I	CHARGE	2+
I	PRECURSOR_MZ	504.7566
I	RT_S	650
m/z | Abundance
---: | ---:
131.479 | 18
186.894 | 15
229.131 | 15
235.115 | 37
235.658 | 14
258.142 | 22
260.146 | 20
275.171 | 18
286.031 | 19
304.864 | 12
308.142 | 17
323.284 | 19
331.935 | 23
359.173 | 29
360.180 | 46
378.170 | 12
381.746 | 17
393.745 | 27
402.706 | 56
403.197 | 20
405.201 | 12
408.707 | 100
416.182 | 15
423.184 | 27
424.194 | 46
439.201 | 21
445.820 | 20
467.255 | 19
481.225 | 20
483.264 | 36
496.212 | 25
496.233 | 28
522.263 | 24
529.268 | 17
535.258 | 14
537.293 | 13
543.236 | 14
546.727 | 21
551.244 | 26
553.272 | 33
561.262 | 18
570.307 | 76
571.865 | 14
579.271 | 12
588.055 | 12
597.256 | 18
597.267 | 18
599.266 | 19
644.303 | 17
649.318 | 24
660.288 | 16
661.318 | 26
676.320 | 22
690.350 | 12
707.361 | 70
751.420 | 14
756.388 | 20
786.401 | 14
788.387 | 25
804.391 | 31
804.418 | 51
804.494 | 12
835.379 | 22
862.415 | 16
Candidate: [Carbamidomethyl]-FPHSAHQK
Conf.: probable
Modified residues: carbamidomethylation on the N-terminus; Elemental formula: C45H65N15O12; Calculated monoisotopic mass: 1007.4937 Da; Precursor error: +4.9 ppm; Organism: Homo sapiens; Measured neutral mass: 1007.499 Da
Fragment ions: 275.171 [y2 +QK]; 483.264 [y4 +AH]; 570.307 [y5 +S]; 707.361 [y6 +H]; 804.418 [y7 +P]; 402.706 [y7++]; 439.201 [b3 +[Carbamidomethyl]-FPH]; 597.267 [b5 +SA]; 258.142 [y2-NH3]; 553.272 [y5-NH3]; 786.401 [y7-H2O]; 579.271 [b5-H2O]; 423.184 [b7-NH3++]; 496.233 [parent-NH3++]; 424.194 [internal-SAHQ]

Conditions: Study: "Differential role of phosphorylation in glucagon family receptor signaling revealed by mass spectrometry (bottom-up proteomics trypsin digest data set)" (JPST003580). Material from Homo sapiens was analysed. Sample details: strain: FreeStyle 293-F; material: cells; treatment: biotinylated GCGR agonist; dose: 1 µM; time: 10 min. Enzymatic digestion was performed using trypsin.